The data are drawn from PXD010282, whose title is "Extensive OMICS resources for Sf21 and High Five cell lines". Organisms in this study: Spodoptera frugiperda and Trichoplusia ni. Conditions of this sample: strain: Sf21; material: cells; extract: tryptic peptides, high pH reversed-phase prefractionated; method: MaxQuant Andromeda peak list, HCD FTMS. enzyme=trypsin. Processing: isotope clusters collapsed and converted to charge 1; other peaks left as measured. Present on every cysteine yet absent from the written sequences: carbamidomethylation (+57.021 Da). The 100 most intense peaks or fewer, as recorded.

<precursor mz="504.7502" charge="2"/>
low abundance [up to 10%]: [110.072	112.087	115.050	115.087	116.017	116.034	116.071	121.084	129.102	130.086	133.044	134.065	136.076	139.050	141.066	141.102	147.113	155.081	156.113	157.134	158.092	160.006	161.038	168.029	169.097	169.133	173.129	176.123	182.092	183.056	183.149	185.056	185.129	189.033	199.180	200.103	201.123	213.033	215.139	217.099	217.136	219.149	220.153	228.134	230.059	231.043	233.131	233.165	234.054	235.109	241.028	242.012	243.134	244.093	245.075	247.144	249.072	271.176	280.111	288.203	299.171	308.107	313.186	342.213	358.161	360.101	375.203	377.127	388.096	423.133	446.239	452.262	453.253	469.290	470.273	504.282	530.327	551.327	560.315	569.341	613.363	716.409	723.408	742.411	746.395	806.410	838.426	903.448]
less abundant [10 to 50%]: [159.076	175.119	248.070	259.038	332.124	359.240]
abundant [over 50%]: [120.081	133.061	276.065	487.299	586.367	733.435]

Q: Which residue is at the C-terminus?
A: R, that is, arginine.

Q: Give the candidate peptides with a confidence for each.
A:
* DCFVQAIR 99%

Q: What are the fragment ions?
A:
175.12 → y1
288.20 → y2
359.24 → y3
487.30 → y4
586.37 → y5
733.44 → y6
276.07 → b2
423.13 → b3
158.09 → y1-NH3
271.18 → y2-NH3
342.21 → y3-NH3
469.29 → y4-H2O
470.27 → y4-NH3
569.34 → y5-NH3
716.41 → y6-NH3
248.07 → a2
157.13 → int. AI-CO
185.13 → int. AI
200.10 → int. QA
219.15 → int. FV-CO
228.13 → int. VQ
247.14 → int. FV
280.11 → int. CF-CO
299.17 → int. VQA
308.11 → int. CF
313.19 → int. QAI
375.20 → int. FVQ
446.24 → int. FVQA
112.09 → Imm-R-NH3
120.08 → Imm-F
133.04 → Imm-C(cam)
121.08 → Imm-F isotope
176.12 → y1 isotope
220.15 → int. FV-CO isotope
249.07 → a2 isotope

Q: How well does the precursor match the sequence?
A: theoretical_mz=504.7502; error=0.0 ppm.

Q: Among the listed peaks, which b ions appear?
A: b2 and b3.

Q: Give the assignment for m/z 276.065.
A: The signal at m/z 276.065 is annotated b2: the first 2 residues (DC), charge 1+.

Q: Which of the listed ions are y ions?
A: y1, y2, y3, y4, y5 and y6.